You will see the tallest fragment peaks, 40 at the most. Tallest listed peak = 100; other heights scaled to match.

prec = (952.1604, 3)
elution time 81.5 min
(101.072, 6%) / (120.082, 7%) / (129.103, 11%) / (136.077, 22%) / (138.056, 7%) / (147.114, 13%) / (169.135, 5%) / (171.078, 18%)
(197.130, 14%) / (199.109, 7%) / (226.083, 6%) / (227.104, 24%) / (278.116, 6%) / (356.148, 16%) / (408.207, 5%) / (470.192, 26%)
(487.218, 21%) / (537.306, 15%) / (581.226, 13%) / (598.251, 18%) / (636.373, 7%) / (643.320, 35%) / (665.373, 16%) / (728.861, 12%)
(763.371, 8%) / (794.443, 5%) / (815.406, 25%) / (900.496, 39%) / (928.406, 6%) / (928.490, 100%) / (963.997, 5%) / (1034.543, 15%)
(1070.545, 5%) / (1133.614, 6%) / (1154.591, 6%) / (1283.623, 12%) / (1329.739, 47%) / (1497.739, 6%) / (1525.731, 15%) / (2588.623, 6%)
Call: RQSGVN[Deamidated]ATLPEENQPVVFNHVYNIK (possible, 60%); alternatively RQ[Deamidated]SGVNATLPEENQPVVFNHVYNIK (unlikely, 30%)
The fragments leave the site open.
From protein: Tenascin (TNC, P24821); Precursor neutral mass: 2853.459 Da
Peak assignments (best match): 147.114: y1 +K, 537.306: y4 +YNI, 636.373: y5 +V, 1034.543: y8 +FNH, 1133.614: y9 +V, 1329.739: y11 +PV, 665.373: y11++, 963.997: y16++, 643.320: b6, 815.406: b8 +AT, 408.207: b8++, 928.490: b9 +L, 1154.591: b11 +PE, 1283.623: b12 +E, 1525.731: b14 +NQ, 763.371: b14++, 129.103: y1-H2O, 900.496: a9, 1497.739: a14, 169.135: internal PV-CO, 197.130: internal PV, 199.109: internal PE-CO, 227.104: internal PE, 278.116: internal YN, 356.148: internal PEE, 470.192: internal PEEN, 598.251: internal PEENQ, 101.072: imm Q, 120.082: imm F, 136.077: imm Y

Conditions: The sample was obtained from Homo sapiens. Sample details: material: cell-derived extracellular matrix. Protease: trypsin. Fragmentation mode: HCD.